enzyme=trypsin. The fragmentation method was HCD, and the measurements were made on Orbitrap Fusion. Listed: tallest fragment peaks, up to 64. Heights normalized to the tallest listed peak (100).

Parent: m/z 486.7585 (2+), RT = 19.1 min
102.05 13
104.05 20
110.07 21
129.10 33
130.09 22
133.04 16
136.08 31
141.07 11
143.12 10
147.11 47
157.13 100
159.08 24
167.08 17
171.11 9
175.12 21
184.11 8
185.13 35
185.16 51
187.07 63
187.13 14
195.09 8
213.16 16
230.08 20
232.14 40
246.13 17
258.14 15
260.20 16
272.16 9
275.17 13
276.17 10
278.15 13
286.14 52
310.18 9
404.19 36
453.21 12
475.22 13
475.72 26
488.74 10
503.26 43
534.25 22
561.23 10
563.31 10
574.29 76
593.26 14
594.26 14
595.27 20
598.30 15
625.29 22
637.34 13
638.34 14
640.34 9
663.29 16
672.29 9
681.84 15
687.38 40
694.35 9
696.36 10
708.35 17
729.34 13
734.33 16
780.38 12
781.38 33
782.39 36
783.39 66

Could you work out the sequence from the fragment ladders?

The 2+ precursor ion, m/z 486.7585, has neutral mass 971.502 Da.

The y series is read from the C-terminus and starts from water plus a proton (19.018):
y1 175.12: +156.10 = R
y2 232.14: +57.02 = G
y4 404.19: +172.05 = a gap consistent with D + G
y5 503.26: +99.07 = V
y6 574.29: +71.03 = A
y7 687.38: +113.09 = L/I
Beyond the last y ion, up to the whole peptide (MH+): 285.13 = a gap consistent with E + R, or V + W

We read the b series from the N-terminus, starting from a proton (1.007):
b? 187.07: +186.06 = a gap consistent with W, or A + D, or E + G
b? 286.14: +99.07 = V

Partial sequence: <186.06>VLAV<172.05>GR. L = Leu or Ile.

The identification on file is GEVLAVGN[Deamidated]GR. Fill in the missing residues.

GE weighs 186.064, for the gap of 186.06.
GN[Deamidated] weighs 172.048, for the gap of 172.05.
The whole peptide comes to 971.504 Da, against 971.502 measured.

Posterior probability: 0.98
Fragment matches: y6 574.29, b2 187.07, b3 286.14, y5 503.26, y7 687.38, y2 232.14, y4 404.19, a2 159.08, y1 175.12, internal GN[Deamidated]G 230.08, a3 258.14, imm(E) 102.05, b9-H2O 780.38